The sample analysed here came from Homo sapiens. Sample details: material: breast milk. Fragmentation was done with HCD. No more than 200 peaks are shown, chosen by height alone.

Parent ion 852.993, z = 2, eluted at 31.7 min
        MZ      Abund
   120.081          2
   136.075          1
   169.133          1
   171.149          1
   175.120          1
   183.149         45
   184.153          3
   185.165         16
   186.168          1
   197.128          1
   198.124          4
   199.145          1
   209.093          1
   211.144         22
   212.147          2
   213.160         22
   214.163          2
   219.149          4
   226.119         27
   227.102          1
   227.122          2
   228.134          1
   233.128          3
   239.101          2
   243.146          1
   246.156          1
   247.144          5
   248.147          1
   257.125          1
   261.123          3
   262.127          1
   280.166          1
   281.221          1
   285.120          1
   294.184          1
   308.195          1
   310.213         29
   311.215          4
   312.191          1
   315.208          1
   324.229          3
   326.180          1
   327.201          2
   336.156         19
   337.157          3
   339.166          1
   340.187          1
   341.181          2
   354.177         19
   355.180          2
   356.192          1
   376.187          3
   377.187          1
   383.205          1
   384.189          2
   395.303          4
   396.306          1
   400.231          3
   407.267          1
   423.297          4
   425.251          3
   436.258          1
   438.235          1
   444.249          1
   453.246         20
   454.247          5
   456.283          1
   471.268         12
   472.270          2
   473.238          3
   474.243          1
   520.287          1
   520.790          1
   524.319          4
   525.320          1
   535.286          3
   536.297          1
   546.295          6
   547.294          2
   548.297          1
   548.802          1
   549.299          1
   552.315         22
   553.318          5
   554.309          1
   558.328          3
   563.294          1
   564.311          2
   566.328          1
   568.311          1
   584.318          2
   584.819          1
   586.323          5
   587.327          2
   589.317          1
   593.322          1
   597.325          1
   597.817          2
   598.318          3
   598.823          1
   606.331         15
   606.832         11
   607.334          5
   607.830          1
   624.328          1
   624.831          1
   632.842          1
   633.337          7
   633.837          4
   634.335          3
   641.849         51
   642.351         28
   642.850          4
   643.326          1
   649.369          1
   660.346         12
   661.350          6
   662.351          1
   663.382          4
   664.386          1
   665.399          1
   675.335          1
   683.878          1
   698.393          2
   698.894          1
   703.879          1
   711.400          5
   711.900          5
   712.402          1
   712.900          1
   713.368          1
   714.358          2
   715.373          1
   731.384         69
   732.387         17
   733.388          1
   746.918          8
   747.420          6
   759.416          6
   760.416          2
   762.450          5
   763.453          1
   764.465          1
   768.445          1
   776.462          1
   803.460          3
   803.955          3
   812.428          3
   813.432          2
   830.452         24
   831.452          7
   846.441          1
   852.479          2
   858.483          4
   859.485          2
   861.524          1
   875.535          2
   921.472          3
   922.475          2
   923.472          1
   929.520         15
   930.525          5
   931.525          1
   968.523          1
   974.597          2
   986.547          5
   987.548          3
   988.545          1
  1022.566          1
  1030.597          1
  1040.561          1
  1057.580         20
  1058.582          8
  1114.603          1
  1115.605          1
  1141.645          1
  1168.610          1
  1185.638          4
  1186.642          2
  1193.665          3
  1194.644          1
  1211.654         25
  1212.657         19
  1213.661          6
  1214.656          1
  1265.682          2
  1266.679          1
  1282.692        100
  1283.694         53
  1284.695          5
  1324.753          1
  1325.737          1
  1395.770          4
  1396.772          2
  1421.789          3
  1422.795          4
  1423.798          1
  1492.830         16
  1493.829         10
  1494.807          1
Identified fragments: 136.08 = imm Y | 169.13 = internal VP-CO | 171.15 = internal VV-CO | 183.15 = internal LP-CO | 184.15 = internal LP-CO iso1 | 185.17 = a2+ | 186.17 = a2+ iso1 | 197.13 = internal VP | 198.12 = internal PQ-CO | 199.15 = internal VV | 211.14 = internal LP | 212.15 = internal LP iso1 | 213.16 = b2+ | 214.16 = b2+ iso1 | 226.12 = internal PQ | 227.12 = internal PQ iso1 | 228.13 = internal QV | 233.13 = internal PY-CO | 246.16 = y2+ | 257.13 = internal QQ | 261.12 = internal PY | 262.13 = internal PY iso1 | 308.20 = internal PIP | 310.21 = b3+ | 311.22 = b3+ iso1 | 324.23 = internal LPI | 327.20 = internal QVV | 354.18 = internal PQQ | 355.18 = internal PQQ iso1 | 356.19 = internal QQV | 395.30 = a4+ | 396.31 = a4+ iso1 | 423.30 = b4+ | 436.26 = internal PIPQ | 453.25 = internal PQQV | 454.25 = internal PQQV iso1 | 471.27 = y4+ | 472.27 = y4+ iso1 | 552.32 = internal PQQVV | 553.32 = internal PQQVV iso1 | 564.31 = internal PIPQQ | 593.32 = y10++ | 633.34 = y11-NH3++ | 633.84 = y11-NH3++ iso1 | 634.34 = y11-NH3++ iso2 | 641.85 = y11++ | 642.35 = y11++ iso1 | 642.85 = y11++ iso2 | 649.37 = internal PQQVVP | 663.38 = internal PIPQQV | 664.39 = internal PIPQQV iso1 | 698.39 = y12++ | 698.89 = y12++ iso1 | 714.36 = y6-NH3+ | 731.38 = y6+ | 732.39 = y6+ iso1 | 733.39 = y6+ iso2 | 746.92 = y13++ | 747.42 = y13++ iso1 | 776.46 = b7+ | 803.46 = y14++ | 803.96 = y14++ iso1 | 830.45 = y7+ | 831.45 = y7+ iso1 | 875.54 = b8+ | 929.52 = y8+ | 930.53 = y8+ iso1 | 931.53 = y8+ iso2 | 974.60 = b9+ | 1040.56 = y9-NH3+ | 1057.58 = y9+ | 1058.58 = y9+ iso1 | 1168.61 = y10-NH3+ | 1185.64 = y10+ | 1186.64 = y10+ iso1 | 1282.69 = y11+ | 1283.69 = y11+ iso1 | 1284.70 = y11+ iso2 | 1395.77 = y12+ | 1396.77 = y12+ iso1 | 1492.83 = y13+ | 1493.83 = y13+ iso1
Match: VLPIPQQVVPYPQRA [99%]
PTMs: none; Formula: C80H129N21O20; Explained intensity: 73%; Bond coverage: 11 of 14; From protein: Beta-casein (CSN2, P05814); Precursor neutral mass: 1703.971 Da